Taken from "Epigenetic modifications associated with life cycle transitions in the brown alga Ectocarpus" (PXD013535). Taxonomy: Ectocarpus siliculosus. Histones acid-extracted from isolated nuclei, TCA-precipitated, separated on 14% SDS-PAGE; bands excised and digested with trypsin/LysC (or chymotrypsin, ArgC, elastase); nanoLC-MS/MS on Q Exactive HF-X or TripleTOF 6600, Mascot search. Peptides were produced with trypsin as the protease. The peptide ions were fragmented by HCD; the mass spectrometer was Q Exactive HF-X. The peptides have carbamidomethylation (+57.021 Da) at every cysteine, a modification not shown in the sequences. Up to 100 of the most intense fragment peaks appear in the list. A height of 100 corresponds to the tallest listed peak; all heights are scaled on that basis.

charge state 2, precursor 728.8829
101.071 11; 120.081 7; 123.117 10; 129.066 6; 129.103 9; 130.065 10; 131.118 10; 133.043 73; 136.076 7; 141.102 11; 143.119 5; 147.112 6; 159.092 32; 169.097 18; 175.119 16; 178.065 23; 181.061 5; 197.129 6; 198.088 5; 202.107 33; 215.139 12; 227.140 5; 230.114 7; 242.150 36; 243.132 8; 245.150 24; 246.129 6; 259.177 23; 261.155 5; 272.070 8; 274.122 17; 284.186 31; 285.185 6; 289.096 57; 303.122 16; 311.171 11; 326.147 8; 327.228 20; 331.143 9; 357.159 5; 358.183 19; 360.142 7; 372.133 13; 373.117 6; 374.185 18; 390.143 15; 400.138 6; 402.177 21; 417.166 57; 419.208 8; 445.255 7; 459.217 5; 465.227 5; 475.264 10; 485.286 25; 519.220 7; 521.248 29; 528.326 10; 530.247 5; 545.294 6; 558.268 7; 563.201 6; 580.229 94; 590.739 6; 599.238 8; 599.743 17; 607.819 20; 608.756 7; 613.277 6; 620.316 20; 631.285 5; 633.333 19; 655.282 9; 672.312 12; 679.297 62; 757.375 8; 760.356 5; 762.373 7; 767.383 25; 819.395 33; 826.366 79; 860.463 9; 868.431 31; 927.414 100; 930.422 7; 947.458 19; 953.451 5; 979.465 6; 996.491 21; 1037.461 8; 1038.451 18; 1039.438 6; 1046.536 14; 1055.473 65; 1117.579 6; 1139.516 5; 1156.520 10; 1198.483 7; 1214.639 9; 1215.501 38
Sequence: LEPAWTTLHFNK
Confidence in the match: 0.90
Could also be: none found
Formula: C69H101N17O18
Monoisotopic mass: 1455.7510 Da
Error: +0.1 ppm
Cleavages seen: 6 of 11
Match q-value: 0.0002
From protein: Dehydroascorbate reductase (DHAR, D7FWB3)
Location: 125-136
Order taken from the database: L1-E2, T6-F10
Fragment matches:
- 120.081: immonium F
- 129.103: y1-H2O
- 147.112: y1
- 159.092: immonium W
- 215.139: a2
- 243.132: b2
- 261.155: y2
- 607.819: y10(2+)
- 860.463: y7
- 1046.536: y8
- 1117.579: y9
- 1214.639: y10